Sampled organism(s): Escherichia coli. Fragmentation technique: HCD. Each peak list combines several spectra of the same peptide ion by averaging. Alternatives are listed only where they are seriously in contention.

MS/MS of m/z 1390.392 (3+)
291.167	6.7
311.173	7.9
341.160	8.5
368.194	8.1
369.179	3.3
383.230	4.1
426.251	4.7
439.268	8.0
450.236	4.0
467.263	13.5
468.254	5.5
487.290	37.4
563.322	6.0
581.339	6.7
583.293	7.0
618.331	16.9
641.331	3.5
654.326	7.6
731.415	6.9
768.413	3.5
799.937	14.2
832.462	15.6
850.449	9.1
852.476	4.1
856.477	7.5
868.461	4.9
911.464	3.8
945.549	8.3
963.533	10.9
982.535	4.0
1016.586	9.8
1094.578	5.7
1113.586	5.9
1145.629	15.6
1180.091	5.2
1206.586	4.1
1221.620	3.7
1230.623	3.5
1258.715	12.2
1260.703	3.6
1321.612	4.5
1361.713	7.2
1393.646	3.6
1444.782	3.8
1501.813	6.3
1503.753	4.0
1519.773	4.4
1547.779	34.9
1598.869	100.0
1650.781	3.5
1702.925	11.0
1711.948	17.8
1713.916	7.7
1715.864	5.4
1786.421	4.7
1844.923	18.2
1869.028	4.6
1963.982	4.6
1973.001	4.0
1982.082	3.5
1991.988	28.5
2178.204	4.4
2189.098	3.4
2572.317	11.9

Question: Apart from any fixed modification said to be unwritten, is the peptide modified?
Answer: Nope.

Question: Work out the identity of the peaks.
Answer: y3 at 291.167 | int. PVN at 311.173 | int. PGW at 341.160 | int. PVNG at 368.194 | int. PVNGV at 467.263 | y5 at 487.290 | int. PGWIE at 583.293 | y6 at 618.331 | int. PAEFPV at 641.331 | int. PGWIEA at 654.326 | y7 at 731.415 | y15^2 at 799.937 | y8 at 832.462 | y16^2 at 856.477 | y9 at 945.549 | y19-H2O^2 at 982.535 | y10 at 1016.586 | y11 at 1145.629 | b23^2 at 1180.091 | y12 at 1258.715 | b13 at 1361.713 | y13 at 1444.782 | y14 at 1501.813 | a15 at 1519.773 | b15 at 1547.779 | y15 at 1598.869 | y16 at 1711.948 | b17 at 1715.864 | b18 at 1844.923 | a19 at 1963.982 | y19 at 1982.082 | b19 at 1991.988 | y21 at 2178.204

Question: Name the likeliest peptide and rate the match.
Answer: LIDGTVFDSSVARGEPAEFPVNGVIPGWIEALTLMPVGSK (confidence 99%)

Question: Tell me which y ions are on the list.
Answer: y3, y5, y6, y7, y8, y9, y10, y11, y12, y13, y14, y15, y16, y19 and y21.

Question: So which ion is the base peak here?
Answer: The ion at m/z 1598.869 is y15, corresponding to the last 15 residues (PGWIEALTLMPVGSK), charge 1+.